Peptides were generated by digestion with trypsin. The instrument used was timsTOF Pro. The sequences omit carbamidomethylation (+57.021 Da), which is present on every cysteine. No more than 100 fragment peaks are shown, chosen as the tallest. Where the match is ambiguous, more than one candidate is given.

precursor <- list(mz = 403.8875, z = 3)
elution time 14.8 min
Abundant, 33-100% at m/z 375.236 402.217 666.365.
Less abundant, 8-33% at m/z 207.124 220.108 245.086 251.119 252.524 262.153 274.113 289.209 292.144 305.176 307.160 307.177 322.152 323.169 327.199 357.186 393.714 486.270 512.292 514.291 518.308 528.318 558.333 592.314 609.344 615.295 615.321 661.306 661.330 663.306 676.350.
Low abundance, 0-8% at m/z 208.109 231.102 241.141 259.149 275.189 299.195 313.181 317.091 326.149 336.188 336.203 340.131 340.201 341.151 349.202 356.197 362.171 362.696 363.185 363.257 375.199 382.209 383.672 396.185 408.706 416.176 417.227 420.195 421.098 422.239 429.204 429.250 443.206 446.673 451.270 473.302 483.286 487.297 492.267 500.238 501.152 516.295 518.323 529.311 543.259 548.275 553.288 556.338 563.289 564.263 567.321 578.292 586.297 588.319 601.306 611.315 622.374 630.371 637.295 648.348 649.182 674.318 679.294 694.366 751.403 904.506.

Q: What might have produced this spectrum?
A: (-17.03)-QPVVHGPHLSR (99%)

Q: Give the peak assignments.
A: y2 262.153, y5++ 305.176, int VVH 336.203, y3 375.236, y7++ 402.217, y4 512.292, y5-NH3 592.314, b6 601.306, y5 609.344, y6 666.365

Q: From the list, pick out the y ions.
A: y2, y3, y4, y5, y6 and y7.

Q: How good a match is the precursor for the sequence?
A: With a calculated m/z of 403.8878, the error comes to -0.6 ppm.

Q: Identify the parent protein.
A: DUF599 domain-containing protein (CCNA_01070, A0A0H3C5G8), residues 229 to 239.

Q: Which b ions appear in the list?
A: b6.